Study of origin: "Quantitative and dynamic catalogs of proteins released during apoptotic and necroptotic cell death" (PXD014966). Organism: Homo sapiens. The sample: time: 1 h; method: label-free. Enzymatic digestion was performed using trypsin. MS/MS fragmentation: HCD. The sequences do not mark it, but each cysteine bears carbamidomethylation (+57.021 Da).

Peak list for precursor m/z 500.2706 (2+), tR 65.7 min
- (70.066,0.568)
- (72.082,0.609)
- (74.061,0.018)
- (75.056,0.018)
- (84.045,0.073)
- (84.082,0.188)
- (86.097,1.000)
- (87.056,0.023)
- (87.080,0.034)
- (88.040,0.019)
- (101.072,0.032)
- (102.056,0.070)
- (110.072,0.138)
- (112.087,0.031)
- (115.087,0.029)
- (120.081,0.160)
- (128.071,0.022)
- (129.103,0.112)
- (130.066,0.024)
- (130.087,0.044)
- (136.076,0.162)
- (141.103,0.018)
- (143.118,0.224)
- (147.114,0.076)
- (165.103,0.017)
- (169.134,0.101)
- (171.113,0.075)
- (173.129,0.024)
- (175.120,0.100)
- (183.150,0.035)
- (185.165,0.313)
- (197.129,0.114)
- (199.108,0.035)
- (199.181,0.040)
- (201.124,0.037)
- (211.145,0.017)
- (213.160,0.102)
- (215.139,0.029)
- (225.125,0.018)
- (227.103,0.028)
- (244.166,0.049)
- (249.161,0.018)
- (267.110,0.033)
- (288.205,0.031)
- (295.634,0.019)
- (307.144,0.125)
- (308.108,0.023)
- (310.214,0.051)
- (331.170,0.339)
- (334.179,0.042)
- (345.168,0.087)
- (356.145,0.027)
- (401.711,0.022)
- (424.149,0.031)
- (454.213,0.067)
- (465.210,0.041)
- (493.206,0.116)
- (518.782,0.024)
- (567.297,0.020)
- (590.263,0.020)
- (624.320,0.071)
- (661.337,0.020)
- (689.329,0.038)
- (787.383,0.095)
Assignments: y1 +K 147.114; y2 +C 307.144; y3 +F 454.213; y4 +L 567.297; y5 +G 624.320; y6 +Y 787.383; b2 +VL 213.160; y1-H2O 129.103; y1-NH3 130.087; a2 185.165; internal GL-CO 143.118; internal GL 171.113; internal FC 308.108; internal LYG 334.179; immonium V 72.082; immonium K-NH3 84.082; immonium L/I 86.097; immonium F 120.081; immonium Y 136.076
Putative IDs:
1) VLYGLFCK: very strong
Mods: only the fixed ones | Elemental formula: C48H74N10O11S | Precursor error: +0.7 ppm | Matched intensity: 57% | Bond coverage: 6 of 7 | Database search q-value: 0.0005 | Source protein: Gamma-parvin (PARVG, Q9HBI0) | Taxon: Homo sapiens | Neutral mass: 998.527 Da